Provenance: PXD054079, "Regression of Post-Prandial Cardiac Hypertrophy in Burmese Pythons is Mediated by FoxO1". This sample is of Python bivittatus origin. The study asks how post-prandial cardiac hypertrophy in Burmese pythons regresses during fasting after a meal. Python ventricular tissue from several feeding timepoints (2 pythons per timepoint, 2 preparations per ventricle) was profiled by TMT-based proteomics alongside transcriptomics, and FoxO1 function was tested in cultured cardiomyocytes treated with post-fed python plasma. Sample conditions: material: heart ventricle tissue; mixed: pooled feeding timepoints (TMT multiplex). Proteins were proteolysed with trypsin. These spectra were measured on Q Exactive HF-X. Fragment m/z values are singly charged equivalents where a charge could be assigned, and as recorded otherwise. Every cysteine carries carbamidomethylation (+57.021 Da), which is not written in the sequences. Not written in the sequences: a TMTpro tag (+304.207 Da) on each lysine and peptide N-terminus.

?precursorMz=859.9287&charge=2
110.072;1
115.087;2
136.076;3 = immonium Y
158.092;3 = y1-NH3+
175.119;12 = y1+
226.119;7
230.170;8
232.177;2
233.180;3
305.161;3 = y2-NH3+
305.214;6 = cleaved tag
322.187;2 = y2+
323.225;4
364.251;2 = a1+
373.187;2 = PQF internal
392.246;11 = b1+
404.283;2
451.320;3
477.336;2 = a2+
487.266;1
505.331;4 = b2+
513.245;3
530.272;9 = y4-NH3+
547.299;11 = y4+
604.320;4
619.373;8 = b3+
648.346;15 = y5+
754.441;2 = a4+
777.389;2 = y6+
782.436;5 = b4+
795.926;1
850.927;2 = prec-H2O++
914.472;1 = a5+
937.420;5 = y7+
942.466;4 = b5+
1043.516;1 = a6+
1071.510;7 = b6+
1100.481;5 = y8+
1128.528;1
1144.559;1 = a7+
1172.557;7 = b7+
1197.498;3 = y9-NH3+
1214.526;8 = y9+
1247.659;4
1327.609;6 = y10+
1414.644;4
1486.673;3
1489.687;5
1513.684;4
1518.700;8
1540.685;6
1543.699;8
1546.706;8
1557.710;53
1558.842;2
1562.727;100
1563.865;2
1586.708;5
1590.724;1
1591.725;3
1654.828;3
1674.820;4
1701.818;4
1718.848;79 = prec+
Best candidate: SINYCETPQFR
Assignment confidence: 99%
Error: +0.6 ppm; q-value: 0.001; Protein's organism: Python bivittatus; Measured neutral mass: 1717.843 Da; Specificity: one end was not made by the enzyme